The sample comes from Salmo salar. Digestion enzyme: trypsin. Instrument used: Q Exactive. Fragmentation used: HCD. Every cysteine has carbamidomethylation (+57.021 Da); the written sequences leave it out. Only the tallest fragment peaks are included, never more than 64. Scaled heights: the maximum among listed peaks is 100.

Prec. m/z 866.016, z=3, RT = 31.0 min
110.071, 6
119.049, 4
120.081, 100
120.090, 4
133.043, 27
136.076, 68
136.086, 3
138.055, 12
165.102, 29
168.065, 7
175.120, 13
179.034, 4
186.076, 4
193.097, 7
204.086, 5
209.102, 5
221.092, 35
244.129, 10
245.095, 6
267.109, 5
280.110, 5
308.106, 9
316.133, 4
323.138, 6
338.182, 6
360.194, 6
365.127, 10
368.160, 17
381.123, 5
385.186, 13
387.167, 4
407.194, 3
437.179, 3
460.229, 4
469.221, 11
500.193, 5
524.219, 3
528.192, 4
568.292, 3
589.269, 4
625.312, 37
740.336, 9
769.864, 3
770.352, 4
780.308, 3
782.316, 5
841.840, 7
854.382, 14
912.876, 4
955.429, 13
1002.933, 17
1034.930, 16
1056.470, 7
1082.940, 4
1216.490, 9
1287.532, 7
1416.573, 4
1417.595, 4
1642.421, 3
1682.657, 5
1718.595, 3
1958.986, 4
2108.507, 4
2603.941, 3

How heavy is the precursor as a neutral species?
The calculation (m/z − 1.00728) × 3 returns 2595.026 Da.

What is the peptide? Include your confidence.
{"YGFCPM(ox)AAHEEACTTNDGVMYR": 0.99}

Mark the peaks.
120.081 (F immonium), 136.076 (Y immonium), 625.312 (y(5)), 221.092 (b(2)), 133.043 (C(cam) immonium), 368.160 (b(3)), 1002.933 (y(18)-CH4SO 2+), 1034.930 (y(18) 2+), 854.382 (y(7)), 955.429 (y(8)), 175.120 (y(1)), 469.221 (y(3)), 365.127 (int(GFC)), 1216.490 (y(10)), 740.336 (y(6)), 308.106 (int(FC)), 1056.470 (y(9)), 841.840 (y(14) 2+), 193.097 (a(2)), 1287.532 (y(11)), 338.182 (y(2)), 245.095 (int(PM(ox))), 110.071 (H immonium), 500.193 (a(4)), 267.109 (int(HE)), 209.102 (int(AH)), 1682.657 (y(14)), 280.110 (int(FC-CO)), 316.133 (int(PM(ox)A)), 387.167 (int(PM(ox)AA)), 528.192 (b(4)), 1416.573 (y(12)), 912.876 (y(16) 2+), 568.292 (y(4))